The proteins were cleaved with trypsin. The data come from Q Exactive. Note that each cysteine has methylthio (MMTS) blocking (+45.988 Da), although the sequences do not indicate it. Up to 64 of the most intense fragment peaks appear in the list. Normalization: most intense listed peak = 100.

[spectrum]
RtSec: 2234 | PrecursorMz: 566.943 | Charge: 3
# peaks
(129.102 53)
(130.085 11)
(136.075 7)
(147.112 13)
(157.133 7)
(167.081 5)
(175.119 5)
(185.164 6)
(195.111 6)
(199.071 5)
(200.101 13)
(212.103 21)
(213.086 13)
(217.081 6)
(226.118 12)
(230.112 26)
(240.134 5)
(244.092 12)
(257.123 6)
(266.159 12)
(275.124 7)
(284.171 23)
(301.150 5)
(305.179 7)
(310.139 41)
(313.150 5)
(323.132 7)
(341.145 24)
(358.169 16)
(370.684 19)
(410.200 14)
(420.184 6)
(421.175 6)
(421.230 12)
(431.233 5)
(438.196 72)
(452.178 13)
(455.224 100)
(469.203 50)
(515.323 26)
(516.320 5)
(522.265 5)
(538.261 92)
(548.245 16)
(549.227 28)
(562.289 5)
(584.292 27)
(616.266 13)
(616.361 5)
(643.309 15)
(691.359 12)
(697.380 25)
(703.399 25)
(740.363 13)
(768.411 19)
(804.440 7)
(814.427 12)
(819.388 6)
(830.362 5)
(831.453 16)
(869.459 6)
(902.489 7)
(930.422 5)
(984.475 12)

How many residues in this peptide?
It contains 15 residues.

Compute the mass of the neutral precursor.
From (m/z − 1.00728) × 3 we get 1697.807 Da.

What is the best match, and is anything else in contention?
1. NSKNDGVDTAIYHHK (confidence 0.99)

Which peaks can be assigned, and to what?
129.102 y1-H2O+ | 130.085 y1-NH3+ | 136.075 Imm-Y | 147.112 y1+ | 266.159 y2-H2O+ | 284.171 y2+ | 313.150 b3-NH3+ | 358.169 b7++ | 421.230 y3+ | 584.292 y4+ | 616.266 b6+ | 697.380 y5+ | 740.363 y13-H2O++ | 768.411 y6+ | 830.362 b8+ | 869.459 y7+ | 984.475 y8+

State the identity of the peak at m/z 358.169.
The peak at m/z 358.169 comes from b7++, that is, the first 7 residues (NSKNDGV), charge 2+.

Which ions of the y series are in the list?
y1, y2, y3, y4, y5, y6, y7 and y8.